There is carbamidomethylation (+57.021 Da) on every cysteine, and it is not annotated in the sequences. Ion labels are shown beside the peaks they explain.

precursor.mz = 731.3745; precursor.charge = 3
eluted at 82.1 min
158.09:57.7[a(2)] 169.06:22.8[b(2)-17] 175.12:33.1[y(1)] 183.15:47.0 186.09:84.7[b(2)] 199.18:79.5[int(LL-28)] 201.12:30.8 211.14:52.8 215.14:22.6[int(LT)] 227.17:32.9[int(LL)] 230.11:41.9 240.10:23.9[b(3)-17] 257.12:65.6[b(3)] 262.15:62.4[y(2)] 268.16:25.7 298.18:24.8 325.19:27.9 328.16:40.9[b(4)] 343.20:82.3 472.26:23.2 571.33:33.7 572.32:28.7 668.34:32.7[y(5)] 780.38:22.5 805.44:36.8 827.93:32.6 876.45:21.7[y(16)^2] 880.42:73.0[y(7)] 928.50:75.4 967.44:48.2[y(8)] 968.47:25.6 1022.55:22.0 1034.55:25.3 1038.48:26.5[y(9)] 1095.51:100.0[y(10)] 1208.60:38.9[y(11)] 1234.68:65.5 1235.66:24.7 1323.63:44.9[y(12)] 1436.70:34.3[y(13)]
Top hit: NAAALTTLLDLGASPDYKDSR
Confidence in the match: 0.99
Modified residues: none
Molecular formula: C94H154N26O34
Calculated mass: 2191.1121 Da
Share of listed intensity explained: 56%
Bonds covered: 14 of 20
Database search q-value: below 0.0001
Taxon: Homo sapiens
Order not fixed by the main ion series: N1-A2, T6-L8, P15-D16, Y17-D19

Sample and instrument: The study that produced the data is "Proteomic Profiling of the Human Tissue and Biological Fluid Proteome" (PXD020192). Sample from Homo sapiens. Sample conditions: material: frontal cortex; clinical group: normal. The proteins had been digested by trypsin. Acquired on Q Exactive HF with HCD.